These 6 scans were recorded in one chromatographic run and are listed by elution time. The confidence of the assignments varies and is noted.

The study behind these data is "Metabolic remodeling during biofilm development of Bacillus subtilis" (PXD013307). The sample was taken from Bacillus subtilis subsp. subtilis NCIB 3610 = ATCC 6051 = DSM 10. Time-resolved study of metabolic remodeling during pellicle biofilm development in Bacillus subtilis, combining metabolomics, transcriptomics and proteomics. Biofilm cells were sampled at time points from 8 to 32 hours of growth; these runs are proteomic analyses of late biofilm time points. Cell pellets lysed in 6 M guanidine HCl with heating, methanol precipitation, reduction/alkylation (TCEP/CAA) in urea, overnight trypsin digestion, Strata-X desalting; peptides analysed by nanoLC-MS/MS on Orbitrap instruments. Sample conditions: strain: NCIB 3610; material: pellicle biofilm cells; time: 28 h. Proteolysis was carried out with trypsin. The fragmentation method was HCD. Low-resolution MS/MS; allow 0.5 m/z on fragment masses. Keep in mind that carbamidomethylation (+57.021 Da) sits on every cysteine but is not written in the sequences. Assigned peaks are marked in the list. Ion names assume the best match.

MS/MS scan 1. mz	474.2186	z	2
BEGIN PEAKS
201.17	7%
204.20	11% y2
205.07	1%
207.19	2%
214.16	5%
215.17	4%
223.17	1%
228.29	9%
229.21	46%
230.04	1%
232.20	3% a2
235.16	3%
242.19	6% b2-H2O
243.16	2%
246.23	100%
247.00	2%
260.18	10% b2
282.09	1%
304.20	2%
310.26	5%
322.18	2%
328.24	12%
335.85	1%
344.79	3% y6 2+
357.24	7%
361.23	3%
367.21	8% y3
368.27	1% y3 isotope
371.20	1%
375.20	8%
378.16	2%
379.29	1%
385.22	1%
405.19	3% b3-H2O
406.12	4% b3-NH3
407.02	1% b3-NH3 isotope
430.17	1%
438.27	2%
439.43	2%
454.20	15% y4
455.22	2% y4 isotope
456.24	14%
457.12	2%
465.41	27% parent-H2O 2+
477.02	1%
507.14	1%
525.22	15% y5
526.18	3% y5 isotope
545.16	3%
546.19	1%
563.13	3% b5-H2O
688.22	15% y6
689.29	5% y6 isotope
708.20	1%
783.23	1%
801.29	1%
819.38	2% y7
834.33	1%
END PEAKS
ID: QMYASYGK
Posterior probability: 0.99
Chemical formula: C42H62N10O13S
Precursor mass error: +0.8 ppm
Explained intensity: 34%
Backbone bonds with an ion: 6 of 7
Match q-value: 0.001
Order taken from the database: G7-K8

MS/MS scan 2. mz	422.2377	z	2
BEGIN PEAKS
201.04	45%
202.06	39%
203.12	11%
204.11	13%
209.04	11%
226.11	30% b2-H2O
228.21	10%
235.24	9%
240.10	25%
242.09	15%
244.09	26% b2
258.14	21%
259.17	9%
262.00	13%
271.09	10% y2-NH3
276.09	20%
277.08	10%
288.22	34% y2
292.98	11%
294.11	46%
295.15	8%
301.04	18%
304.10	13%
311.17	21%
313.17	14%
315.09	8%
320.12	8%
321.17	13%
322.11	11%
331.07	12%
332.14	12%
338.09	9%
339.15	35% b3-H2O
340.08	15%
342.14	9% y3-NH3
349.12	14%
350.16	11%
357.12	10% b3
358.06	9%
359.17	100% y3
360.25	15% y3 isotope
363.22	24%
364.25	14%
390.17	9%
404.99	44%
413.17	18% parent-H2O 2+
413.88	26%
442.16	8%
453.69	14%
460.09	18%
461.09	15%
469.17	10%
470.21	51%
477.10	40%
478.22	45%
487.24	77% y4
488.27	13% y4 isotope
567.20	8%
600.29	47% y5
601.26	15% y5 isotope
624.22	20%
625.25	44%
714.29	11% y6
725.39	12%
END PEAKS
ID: ENLQALR
Posterior probability: 0.85
Not ruled out: other, 0.15
Chemical formula: C35H62N12O12
Precursor mass error: -0.2 ppm
Explained intensity: 33%
Backbone bonds with an ion: 5 of 6
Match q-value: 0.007
Order taken from the database: L6-R7

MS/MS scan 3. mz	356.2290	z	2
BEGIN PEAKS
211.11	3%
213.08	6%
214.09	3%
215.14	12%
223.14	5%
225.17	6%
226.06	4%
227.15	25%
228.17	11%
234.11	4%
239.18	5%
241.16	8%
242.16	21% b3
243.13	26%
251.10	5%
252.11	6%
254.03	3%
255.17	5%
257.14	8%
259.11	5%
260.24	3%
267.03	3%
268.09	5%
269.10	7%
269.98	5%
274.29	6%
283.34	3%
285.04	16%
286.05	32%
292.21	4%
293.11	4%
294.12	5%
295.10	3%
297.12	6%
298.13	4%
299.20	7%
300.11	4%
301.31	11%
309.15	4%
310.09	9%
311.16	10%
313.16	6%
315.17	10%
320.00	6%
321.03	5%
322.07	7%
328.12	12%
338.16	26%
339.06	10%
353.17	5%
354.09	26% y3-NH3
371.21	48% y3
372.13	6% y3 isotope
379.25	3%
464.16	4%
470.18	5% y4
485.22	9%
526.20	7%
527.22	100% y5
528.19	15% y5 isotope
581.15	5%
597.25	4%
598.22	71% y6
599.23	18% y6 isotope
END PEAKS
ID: LAGVPVR
Posterior probability: 0.85
Not ruled out: other, 0.15
Chemical formula: C32H58N10O8
Precursor mass error: -0.6 ppm
Explained intensity: 42%
Backbone bonds with an ion: 4 of 6
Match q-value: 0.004
Order taken from the database: P5-R7

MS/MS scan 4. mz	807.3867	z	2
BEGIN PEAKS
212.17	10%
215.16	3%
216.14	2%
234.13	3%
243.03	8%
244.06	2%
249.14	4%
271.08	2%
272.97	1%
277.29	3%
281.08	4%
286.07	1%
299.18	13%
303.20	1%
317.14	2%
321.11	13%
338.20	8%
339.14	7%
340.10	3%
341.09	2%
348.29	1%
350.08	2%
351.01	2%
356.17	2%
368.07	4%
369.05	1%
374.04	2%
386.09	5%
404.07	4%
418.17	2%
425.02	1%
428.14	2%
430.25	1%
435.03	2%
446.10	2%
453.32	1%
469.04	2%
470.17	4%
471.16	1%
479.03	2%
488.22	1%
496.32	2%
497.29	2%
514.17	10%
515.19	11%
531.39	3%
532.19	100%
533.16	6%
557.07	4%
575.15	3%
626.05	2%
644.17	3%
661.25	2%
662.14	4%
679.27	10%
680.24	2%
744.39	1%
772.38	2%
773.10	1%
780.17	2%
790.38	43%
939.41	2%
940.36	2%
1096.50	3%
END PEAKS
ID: no confident match

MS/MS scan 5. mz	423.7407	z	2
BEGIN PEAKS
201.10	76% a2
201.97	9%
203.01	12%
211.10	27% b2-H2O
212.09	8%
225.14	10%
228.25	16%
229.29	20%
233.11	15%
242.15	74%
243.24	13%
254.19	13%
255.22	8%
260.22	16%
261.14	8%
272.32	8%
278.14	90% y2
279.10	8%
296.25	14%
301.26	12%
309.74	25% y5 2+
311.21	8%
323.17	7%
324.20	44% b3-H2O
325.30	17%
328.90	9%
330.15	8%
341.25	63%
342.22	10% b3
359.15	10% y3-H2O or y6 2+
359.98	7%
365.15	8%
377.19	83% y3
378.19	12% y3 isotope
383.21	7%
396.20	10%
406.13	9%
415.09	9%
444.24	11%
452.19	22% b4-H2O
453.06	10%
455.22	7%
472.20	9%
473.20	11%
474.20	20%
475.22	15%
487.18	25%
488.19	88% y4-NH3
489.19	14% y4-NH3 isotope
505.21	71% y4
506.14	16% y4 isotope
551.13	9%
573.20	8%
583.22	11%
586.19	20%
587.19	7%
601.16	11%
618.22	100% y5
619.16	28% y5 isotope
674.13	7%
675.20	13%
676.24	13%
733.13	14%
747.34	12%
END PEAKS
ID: EVLQVMK
Posterior probability: 0.90
Chemical formula: C37H67N9O11S
Precursor mass error: -1.4 ppm
Explained intensity: 52%
Backbone bonds with an ion: 4 of 6
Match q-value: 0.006
Order taken from the database: E1-V2, M6-K7

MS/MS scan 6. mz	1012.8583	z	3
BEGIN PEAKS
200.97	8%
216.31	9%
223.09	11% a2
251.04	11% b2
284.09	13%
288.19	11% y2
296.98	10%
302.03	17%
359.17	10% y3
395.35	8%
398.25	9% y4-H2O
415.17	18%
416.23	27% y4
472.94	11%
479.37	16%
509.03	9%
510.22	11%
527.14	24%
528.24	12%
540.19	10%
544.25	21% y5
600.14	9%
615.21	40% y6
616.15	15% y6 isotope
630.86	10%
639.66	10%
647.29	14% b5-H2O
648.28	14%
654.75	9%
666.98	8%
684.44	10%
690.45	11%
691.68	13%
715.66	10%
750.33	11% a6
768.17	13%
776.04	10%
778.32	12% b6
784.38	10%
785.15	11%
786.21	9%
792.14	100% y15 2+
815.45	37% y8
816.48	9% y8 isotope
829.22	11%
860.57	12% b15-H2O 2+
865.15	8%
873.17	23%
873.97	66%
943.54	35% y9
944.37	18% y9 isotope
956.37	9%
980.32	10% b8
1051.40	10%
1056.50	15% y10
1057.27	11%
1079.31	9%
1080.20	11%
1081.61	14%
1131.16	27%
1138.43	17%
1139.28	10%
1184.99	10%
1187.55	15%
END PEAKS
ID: SYIDWISDVLVYPGENELQSLAQGALR
Posterior probability: 0.90
Chemical formula: C137H210N34O44
Precursor mass error: +9.6 ppm
Explained intensity: 42%
Backbone bonds with an ion: 12 of 26
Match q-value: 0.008
Order taken from the database: S1-Y2, I3-I6, S7-D8, V9-Y12, P13-E17, S20-L21, L26-R27